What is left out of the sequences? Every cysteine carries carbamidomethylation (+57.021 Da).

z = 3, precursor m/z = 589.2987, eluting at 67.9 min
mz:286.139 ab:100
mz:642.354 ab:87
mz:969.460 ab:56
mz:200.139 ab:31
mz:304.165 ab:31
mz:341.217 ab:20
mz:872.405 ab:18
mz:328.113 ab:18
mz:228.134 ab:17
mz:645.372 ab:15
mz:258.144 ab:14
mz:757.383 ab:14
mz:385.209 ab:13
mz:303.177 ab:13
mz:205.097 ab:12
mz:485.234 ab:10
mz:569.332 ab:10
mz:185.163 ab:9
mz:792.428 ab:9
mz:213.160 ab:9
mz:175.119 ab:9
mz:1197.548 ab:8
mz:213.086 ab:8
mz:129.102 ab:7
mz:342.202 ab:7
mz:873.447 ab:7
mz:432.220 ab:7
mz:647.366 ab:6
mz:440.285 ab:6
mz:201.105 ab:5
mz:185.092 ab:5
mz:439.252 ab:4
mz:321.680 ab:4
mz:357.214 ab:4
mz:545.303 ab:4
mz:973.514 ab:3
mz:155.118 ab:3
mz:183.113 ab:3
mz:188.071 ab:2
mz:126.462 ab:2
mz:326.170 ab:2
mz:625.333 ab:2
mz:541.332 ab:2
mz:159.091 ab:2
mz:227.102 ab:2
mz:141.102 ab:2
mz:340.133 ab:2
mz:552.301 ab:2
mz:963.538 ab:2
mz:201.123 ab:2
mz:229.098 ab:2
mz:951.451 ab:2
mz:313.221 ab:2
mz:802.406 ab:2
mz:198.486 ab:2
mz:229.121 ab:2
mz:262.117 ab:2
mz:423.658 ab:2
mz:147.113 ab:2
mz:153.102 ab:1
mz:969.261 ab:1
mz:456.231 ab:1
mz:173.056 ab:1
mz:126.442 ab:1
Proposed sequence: NILVEPMPDDPLEQR (confidence 99%)
Precursor mass error: +1.5 ppm; Source protein: E2 ubiquitin-conjugating enzyme (SMACR_01081, A0A8S8ZKF3); Organism: Sordaria macrospora; Observed mass: 1764.874 Da; Residues the ladder does not order: N1-I2, P6-M7
Annotation:
mz:286.139 ab:100 "unknown"
mz:642.354 ab:87 "y5"
mz:969.460 ab:56 "y8"
mz:200.139 ab:31 "a2"
mz:304.165 ab:31 "unknown"
mz:341.217 ab:20 "b3"
mz:872.405 ab:18 "y7"
mz:328.113 ab:18 "internal PDD"
mz:228.134 ab:17 "b2"
mz:645.372 ab:15 "unknown"
mz:258.144 ab:14 "unknown"
mz:757.383 ab:14 "y6"
mz:385.209 ab:13 "unknown"
mz:303.177 ab:13 "y2"
mz:205.097 ab:12 "unknown"
mz:485.234 ab:10 "y8²⁺"
mz:569.332 ab:10 "b5"
mz:185.163 ab:9 "internal LV-CO"
mz:792.428 ab:9 "unknown"
mz:213.160 ab:9 "internal LV"
mz:175.119 ab:9 "y1"
mz:1197.548 ab:8 "y10"
mz:213.086 ab:8 "internal PD"
mz:129.102 ab:7 "unknown"
mz:342.202 ab:7 "internal LVE"
mz:873.447 ab:7 "unknown"
mz:432.220 ab:7 "y3"
mz:647.366 ab:6 "unknown"
mz:440.285 ab:6 "b4"
mz:201.105 ab:5 "internal PM-CO"
mz:185.092 ab:5 "internal PD-CO"
mz:439.252 ab:4 "internal LVEP"
mz:321.680 ab:4 "y5²⁺"
mz:357.214 ab:4 "unknown"
mz:545.303 ab:4 "y4"
mz:973.514 ab:3 "unknown"
mz:155.118 ab:3 "unknown"
mz:183.113 ab:3 "unknown"
mz:188.071 ab:2 "unknown"
mz:126.462 ab:2 "unknown"
mz:326.170 ab:2 "internal VEP"
mz:625.333 ab:2 "y5-NH3"
mz:541.332 ab:2 "a5"
mz:159.091 ab:2 "unknown"
mz:227.102 ab:2 "internal EP"
mz:141.102 ab:2 "unknown"
mz:340.133 ab:2 "unknown"
mz:552.301 ab:2 "b5-NH3"
mz:963.538 ab:2 "unknown"
mz:201.123 ab:2 "unknown"
mz:229.098 ab:2 "internal PM"
mz:951.451 ab:2 "y8-H2O"
mz:313.221 ab:2 "a3"
mz:802.406 ab:2 "unknown"
mz:198.486 ab:2 "unknown"
mz:229.121 ab:2 "unknown"
mz:262.117 ab:2 "unknown"
mz:423.658 ab:2 "unknown"
mz:147.113 ab:2 "unknown"
mz:153.102 ab:1 "unknown"
mz:969.261 ab:1 "unknown"
mz:456.231 ab:1 "unknown"
mz:173.056 ab:1 "unknown"
mz:126.442 ab:1 "unknown"

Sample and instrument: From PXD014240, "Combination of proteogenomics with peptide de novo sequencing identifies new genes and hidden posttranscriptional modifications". Taxon: Sordaria macrospora. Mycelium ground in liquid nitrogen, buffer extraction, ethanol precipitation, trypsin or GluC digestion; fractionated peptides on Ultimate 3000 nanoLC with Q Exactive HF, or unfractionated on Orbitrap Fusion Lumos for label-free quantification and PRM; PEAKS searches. Recorded for this sample: strain: R19027 (wild type); genotype: wild type; genome: PRJNA391581; material: mycelium; time: 7 days; medium: BMM liquid medium; method: trypsin digestion, pH 8. Proteins were proteolysed with trypsin.